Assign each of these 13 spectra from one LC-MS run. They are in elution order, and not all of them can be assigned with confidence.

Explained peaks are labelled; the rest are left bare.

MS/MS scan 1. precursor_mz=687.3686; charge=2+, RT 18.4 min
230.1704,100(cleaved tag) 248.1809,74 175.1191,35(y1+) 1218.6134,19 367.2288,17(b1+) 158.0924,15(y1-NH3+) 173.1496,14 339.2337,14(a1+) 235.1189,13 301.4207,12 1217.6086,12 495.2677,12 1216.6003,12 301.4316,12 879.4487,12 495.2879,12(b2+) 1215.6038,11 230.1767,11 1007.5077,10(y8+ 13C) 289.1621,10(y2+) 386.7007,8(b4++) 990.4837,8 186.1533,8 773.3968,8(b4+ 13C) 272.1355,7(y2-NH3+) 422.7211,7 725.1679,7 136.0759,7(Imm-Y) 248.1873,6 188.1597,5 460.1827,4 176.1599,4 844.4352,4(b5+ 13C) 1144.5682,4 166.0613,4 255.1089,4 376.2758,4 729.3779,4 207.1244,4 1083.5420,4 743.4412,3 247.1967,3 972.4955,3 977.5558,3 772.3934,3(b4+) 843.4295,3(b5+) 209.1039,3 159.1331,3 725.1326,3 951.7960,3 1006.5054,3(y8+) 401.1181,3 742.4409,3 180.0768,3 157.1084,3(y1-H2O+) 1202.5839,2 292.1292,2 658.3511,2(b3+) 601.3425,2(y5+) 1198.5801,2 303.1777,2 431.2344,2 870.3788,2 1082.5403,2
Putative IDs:
1. [+229.1629]-HQYNAQLNR via the M+1 peak (confidence 99%)
Residues the ladder does not order: Q6-L7

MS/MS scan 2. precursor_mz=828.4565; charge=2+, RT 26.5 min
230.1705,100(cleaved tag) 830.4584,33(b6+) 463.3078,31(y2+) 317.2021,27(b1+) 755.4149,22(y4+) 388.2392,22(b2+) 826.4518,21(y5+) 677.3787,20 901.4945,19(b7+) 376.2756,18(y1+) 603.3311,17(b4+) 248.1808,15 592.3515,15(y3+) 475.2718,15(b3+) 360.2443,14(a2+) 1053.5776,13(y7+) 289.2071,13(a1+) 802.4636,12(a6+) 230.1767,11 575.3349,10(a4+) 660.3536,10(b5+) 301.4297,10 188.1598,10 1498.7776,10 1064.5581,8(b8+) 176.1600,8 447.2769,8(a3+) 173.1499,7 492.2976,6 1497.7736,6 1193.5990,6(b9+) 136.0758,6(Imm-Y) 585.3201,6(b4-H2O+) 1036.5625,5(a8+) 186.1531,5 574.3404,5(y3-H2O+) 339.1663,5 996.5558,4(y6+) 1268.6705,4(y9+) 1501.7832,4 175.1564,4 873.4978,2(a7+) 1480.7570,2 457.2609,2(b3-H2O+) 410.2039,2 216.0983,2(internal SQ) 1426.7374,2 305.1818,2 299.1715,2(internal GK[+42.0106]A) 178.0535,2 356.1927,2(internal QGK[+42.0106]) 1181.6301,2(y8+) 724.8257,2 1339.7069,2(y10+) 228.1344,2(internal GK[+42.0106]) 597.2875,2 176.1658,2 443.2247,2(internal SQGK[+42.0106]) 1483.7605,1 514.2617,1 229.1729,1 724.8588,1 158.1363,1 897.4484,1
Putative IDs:
1. [+229.1629]-SASQGK[+42.0106]AYESK[+229.1629] (confidence 90%)
Residues the ladder does not order: none

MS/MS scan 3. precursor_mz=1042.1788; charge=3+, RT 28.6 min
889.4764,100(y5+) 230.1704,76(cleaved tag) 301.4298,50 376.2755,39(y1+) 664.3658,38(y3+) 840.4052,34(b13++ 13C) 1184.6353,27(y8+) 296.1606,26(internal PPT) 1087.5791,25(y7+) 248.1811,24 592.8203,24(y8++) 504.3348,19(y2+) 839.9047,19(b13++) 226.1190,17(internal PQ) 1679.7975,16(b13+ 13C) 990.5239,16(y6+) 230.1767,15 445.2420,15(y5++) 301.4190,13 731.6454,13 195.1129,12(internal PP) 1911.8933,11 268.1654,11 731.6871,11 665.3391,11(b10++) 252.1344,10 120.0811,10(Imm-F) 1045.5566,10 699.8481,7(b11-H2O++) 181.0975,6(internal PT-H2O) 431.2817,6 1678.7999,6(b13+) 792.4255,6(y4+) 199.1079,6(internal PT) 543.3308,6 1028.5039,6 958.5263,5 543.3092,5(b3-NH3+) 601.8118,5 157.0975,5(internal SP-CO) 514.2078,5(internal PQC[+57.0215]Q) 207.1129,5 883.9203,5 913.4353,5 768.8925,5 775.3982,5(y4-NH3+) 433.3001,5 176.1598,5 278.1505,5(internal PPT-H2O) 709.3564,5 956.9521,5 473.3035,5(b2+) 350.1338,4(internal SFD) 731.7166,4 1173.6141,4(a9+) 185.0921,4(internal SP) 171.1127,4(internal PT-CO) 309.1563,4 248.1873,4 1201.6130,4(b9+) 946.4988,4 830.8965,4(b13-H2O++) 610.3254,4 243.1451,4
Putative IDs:
1. [+229.1629]-SRSPSQNSQQSFDSSSPPTPQC[+57.0215]QK[+229.1629] via the M+1 peak (confidence 98%)
Residues the ladder does not order: S1-R2, S3-Q9, S11-D13

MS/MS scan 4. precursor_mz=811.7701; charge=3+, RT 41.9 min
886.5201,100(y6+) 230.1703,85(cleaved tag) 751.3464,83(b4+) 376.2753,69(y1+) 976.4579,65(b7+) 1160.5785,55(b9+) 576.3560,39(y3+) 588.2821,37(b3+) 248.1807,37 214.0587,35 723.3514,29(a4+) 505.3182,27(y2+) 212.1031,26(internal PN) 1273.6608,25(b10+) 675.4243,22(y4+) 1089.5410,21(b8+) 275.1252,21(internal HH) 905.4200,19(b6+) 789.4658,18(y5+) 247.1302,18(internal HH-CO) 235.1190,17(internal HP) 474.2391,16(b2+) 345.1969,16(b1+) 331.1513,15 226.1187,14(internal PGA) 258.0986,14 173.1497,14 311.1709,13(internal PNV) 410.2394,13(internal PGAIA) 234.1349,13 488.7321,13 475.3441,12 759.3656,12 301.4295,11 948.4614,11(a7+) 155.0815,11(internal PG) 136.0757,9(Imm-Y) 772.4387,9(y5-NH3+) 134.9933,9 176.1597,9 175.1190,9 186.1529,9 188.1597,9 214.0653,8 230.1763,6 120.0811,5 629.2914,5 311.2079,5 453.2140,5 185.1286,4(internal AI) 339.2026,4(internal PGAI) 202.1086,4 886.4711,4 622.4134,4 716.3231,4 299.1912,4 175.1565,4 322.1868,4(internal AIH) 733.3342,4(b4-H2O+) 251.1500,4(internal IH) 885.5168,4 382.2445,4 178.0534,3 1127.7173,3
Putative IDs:
1. [+229.1629]-DQ[+0.9840]NYPGAIAIHHPNVAEK[+229.1629] (confidence 90%)
2. [+229.1629]-DQN[+0.9840]YPGAIAIHHPNVAEK[+229.1629] (confidence 5%)
Residues the ladder does not order: P5-G6

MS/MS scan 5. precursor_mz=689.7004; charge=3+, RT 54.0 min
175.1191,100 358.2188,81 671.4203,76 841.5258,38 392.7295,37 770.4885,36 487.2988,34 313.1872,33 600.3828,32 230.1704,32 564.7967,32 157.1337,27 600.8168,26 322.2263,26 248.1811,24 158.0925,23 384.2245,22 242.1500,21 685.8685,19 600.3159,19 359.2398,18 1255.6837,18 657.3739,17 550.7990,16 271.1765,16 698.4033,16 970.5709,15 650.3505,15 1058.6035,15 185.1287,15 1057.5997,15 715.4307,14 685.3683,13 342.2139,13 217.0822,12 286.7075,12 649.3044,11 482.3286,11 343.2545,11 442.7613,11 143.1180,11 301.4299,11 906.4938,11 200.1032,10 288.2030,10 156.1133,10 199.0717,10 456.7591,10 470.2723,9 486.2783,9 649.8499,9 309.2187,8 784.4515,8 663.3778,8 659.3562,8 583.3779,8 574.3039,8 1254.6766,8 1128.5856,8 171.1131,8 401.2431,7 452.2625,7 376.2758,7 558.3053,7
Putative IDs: not identified

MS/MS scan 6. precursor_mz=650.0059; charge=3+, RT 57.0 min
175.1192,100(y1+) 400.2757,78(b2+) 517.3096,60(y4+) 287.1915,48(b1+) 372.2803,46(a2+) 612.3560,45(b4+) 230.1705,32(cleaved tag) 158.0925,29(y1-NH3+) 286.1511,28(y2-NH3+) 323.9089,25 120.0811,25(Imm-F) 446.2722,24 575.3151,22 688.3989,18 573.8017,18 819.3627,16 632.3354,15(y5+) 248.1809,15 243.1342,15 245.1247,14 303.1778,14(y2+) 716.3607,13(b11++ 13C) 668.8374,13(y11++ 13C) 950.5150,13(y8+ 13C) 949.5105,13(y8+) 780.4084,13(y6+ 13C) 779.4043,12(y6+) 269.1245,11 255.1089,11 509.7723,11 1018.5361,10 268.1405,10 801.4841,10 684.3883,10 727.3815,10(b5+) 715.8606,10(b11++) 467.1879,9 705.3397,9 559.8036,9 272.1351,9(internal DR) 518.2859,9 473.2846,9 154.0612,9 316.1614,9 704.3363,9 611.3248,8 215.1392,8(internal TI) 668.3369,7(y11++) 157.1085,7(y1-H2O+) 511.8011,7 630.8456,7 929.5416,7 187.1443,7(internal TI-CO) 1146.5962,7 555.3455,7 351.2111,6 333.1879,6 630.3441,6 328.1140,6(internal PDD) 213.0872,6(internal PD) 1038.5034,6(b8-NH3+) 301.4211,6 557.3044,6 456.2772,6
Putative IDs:
1. [+229.1629]-GIPDDRDGLFDTIQR via the M+1 peak (confidence 75%)
2. [+229.1629]-GIPDDR[+0.9840]DGLFDTIQR (confidence 10%)

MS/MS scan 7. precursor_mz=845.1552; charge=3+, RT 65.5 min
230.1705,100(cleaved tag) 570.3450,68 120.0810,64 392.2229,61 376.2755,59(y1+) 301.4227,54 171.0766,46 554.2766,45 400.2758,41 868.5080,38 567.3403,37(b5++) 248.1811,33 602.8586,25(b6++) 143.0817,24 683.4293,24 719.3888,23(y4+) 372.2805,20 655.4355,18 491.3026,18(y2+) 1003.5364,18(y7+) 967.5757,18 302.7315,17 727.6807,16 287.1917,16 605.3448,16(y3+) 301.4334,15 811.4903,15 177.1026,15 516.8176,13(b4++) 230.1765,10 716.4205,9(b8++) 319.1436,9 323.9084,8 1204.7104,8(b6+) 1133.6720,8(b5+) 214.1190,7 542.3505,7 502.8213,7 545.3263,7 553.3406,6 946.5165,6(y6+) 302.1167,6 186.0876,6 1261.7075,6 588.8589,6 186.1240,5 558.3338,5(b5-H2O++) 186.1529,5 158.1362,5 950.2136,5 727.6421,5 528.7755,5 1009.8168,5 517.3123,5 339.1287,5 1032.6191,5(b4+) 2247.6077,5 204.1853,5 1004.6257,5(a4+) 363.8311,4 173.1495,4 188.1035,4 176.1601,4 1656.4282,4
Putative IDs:
1. [+229.1629]-K[+229.1629]W[+31.9898]QVTAINVGNINNDK[+229.1629] (confidence 85%)
Residues the ladder does not order: K1-V4, I7-N8, N11-I12

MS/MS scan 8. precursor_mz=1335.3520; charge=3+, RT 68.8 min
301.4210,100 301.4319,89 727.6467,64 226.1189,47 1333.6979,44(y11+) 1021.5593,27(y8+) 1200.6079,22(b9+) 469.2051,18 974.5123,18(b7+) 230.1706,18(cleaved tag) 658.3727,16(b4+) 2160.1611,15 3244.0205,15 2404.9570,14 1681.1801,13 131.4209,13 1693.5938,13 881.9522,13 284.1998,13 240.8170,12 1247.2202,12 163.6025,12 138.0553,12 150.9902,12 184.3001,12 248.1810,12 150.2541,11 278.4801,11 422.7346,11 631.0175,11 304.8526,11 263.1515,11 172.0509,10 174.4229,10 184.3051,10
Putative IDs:
1. [+229.1629]-QAQTQTSPEHLAPQQDQVEPQVPSQPPWQLQPR via the M+1 peak (confidence 55%)

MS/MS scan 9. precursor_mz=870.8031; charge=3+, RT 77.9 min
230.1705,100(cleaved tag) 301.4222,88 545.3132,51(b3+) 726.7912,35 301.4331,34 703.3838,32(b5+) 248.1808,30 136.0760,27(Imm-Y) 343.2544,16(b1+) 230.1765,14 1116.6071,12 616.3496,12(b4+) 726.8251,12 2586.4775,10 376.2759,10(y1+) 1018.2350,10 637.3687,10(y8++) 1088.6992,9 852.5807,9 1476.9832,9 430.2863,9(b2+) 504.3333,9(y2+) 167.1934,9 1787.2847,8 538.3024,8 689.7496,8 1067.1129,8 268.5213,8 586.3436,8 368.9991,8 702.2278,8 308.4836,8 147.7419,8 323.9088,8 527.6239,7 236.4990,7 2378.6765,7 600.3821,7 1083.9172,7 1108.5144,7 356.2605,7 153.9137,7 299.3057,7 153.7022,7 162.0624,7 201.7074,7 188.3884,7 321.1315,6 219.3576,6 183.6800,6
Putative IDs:
1. [+229.1629]-LSDASYQQVDLERELEQK[+229.1629] via the M+1 peak (confidence 90%)
Residues the ladder does not order: Y6-D10, L11-E16

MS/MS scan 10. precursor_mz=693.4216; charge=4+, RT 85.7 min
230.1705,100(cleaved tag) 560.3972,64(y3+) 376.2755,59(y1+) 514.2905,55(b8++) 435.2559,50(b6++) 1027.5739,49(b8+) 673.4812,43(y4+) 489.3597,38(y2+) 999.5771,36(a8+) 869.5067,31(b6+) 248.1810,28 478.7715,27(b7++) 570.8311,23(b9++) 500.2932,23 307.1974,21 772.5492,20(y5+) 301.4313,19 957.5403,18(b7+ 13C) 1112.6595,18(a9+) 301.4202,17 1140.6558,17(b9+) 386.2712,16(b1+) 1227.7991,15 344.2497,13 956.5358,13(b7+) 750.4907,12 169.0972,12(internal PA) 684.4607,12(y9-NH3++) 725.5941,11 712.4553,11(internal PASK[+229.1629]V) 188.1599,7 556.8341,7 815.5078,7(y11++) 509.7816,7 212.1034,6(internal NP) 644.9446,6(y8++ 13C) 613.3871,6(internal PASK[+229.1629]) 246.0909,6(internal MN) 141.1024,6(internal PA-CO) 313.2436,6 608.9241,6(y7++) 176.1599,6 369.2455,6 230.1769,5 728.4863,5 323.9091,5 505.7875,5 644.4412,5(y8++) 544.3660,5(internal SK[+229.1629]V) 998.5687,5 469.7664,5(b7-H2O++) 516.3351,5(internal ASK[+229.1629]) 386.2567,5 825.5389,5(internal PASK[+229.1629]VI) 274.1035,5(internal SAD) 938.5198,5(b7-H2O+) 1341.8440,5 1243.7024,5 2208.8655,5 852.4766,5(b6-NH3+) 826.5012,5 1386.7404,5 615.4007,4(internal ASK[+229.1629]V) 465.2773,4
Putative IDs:
1. [+229.1629]-RPISADSAIMNPASK[+229.1629]VIALK[+229.1629] via the M+1 peak (confidence 95%)
Residues the ladder does not order: P2-D6, M10-P12, S14-K15

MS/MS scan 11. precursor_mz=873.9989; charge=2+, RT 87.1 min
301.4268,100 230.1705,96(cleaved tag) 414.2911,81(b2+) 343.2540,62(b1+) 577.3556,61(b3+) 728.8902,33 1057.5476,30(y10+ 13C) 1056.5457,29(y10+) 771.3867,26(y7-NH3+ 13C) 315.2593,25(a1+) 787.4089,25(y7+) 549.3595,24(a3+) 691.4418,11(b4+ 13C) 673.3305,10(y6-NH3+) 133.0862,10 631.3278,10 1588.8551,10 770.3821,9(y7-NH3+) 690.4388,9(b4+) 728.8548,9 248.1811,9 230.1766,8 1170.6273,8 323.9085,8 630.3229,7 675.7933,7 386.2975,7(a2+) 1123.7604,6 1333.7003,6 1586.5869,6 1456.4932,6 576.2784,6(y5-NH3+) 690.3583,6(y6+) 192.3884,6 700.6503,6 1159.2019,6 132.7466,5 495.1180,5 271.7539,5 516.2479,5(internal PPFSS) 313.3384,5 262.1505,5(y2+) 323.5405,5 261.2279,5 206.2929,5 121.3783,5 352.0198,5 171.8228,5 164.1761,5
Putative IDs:
1. [+229.1629]-LAYLPTAPPPFSSR via the M+1 peak (confidence 99%)
Residues the ladder does not order: P5-A7, P9-S12, S13-R14

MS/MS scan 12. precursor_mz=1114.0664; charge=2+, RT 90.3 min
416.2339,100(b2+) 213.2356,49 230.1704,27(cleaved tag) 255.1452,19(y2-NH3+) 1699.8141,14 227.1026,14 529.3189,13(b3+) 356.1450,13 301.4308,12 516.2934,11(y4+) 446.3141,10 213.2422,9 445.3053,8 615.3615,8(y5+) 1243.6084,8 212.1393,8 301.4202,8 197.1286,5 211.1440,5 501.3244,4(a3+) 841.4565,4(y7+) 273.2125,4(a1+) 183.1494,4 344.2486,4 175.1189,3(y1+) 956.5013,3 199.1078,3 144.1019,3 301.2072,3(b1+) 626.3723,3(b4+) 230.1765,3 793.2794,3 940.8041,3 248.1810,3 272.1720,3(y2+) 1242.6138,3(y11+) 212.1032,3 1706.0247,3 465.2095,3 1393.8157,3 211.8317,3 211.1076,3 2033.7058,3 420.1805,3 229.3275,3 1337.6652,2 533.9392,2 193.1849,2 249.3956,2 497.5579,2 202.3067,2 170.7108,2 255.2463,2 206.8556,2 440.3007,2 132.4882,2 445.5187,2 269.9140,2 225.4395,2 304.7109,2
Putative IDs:
1. [+229.1629]-AN[+0.9840]IPIMDTGENPEVPFPR (confidence 99%)
Residues the ladder does not order: I5-D7, T8-N11, P12-E13, P15-F16

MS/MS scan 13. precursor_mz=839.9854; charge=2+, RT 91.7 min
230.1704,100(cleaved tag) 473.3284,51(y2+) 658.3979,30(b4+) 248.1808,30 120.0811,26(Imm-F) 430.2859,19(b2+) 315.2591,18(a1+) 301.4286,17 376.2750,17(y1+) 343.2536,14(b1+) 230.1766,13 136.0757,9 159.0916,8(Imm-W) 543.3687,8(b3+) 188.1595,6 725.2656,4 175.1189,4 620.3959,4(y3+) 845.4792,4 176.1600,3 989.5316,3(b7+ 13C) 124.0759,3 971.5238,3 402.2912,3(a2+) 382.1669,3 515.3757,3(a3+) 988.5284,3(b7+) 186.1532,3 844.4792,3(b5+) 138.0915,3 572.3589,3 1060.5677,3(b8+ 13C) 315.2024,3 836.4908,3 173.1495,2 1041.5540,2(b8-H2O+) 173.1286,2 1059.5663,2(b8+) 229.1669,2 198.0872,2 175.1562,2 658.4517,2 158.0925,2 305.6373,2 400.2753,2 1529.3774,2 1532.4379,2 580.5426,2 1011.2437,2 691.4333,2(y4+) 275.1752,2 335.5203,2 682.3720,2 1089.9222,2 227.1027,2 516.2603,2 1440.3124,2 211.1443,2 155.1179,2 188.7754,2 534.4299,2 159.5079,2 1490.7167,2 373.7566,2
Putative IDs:
1. [+229.1629]-LSIDWGSAFPK[+229.1629] (confidence 99%)
Residues the ladder does not order: G6-S7

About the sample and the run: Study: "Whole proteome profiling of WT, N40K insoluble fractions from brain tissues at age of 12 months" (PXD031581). Material from Mus musculus was analysed. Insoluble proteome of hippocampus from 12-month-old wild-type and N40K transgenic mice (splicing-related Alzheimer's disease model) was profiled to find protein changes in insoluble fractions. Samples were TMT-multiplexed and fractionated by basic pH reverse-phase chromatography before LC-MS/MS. The sample: run type: fraction series; material: hippocampus; time: 12 months of age; extract: RIPA-insoluble fraction (8 M urea, 2% SDS); tmt mix: wild type and N40K transgenic; fraction: 34. Digestion protease: trypsin. Acquisition details: instrument Q Exactive HF, fragmentation HCD.